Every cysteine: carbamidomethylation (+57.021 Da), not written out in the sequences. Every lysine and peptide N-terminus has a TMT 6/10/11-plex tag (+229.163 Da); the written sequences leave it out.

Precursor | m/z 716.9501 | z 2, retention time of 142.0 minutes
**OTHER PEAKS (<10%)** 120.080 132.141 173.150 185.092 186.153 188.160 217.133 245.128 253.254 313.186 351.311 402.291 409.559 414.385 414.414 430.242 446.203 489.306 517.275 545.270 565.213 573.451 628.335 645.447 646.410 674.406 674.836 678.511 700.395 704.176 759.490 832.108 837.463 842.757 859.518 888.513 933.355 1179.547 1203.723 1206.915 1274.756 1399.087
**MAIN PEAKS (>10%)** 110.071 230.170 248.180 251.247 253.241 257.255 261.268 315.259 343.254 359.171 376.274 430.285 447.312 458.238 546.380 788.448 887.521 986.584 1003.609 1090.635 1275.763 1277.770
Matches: {"ISPFNVVAK": "99%"}
Formula: C62[13C]8H115N13[15N]2O16; Bond coverage: 7 of 8; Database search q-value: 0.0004; From protein: Gasdermin pore forming domain-containing protein (MGAL_10B018591, A0A8B6CLD1); Residues: 119-127; Taxon: Mytilus galloprovincialis; Observed mass: 1431.886 Da; Residues the ladder does not order: P3-F4
Peak identities: y1 +K at 376.274, y2 +A at 447.312, y3 +V at 546.380, y4 +V at 645.447, y5 +N at 759.490, y7 +PF at 1003.609, y8 +S at 1090.635, b1 +I at 343.254, b2 +S at 430.285, b4 +PF at 674.406, b5 +N at 788.448, b6 +V at 887.521, b7 +V at 986.584, a1 at 315.259, a2 at 402.291, a4 at 646.410, a6 at 859.518, int NVV at 313.186, int PFN at 359.171, int SPFN at 446.203, int PFNV at 458.238, imm. F at 120.080, tag ion at 230.170

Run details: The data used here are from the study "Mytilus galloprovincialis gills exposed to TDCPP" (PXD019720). This one is from Mytilus galloprovincialis. Sample details: run type: fraction series; material: gills; mixed conditions: control, solvent control (acetone) and TDCPP 10 µg/L at 7 and 28 days; extract: high pH reversed-phase peptide fraction; fraction: fraction 8. The peptides result from digestion with trypsin. Instrument for these spectra: LTQ Orbitrap Elite.